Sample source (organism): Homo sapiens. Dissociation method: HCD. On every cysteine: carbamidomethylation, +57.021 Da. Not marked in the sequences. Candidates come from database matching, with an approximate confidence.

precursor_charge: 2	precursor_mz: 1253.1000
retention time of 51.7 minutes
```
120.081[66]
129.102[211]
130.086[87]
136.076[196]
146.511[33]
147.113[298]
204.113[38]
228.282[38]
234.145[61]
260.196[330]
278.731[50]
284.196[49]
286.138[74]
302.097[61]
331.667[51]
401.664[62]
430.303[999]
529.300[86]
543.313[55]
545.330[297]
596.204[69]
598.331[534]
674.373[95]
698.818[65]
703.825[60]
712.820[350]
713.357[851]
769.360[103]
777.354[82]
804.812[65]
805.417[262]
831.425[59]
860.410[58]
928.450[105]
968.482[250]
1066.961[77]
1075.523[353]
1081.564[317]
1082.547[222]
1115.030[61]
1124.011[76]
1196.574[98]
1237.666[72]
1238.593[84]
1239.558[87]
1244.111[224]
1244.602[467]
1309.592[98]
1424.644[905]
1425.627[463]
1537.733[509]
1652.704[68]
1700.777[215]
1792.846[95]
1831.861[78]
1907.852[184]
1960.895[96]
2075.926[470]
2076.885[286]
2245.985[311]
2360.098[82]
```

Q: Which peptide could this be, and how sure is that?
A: RIVNDDQSFYADIYMEDGLIK
Confidence in the match: 99%
Next best: none found

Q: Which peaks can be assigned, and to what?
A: y4 = 430.30; b12 = 1424.64; b6 = 713.36; b5 = 598.33; b13 = 1537.73; b17 = 2075.93; p-17^2+ = 1244.60; b9 = 1075.52; b12^2+ = 712.82; y2 = 260.20; y9 = 1081.56; b19 = 2245.99; y1 = 147.11; y5 = 545.33; y7 = 805.42; y8 = 968.48; p-18^2+ = 1244.11; b14 = 1700.78; y1-18 = 129.10; Imm-Y = 136.08; y16 = 1907.85; b8 = 928.45; b13^2+ = 769.36; y10 = 1196.57; b11 = 1309.59; b16 = 1960.90; y6 = 674.37; y15 = 1792.85; y1-17 = 130.09; b10 = 1238.59; b15 = 1831.86; b18^2+ = 1066.96; int DGL = 286.14; Imm-F = 120.08; int EDG = 302.10; b12-18^2+ = 703.83; int GLI = 284.20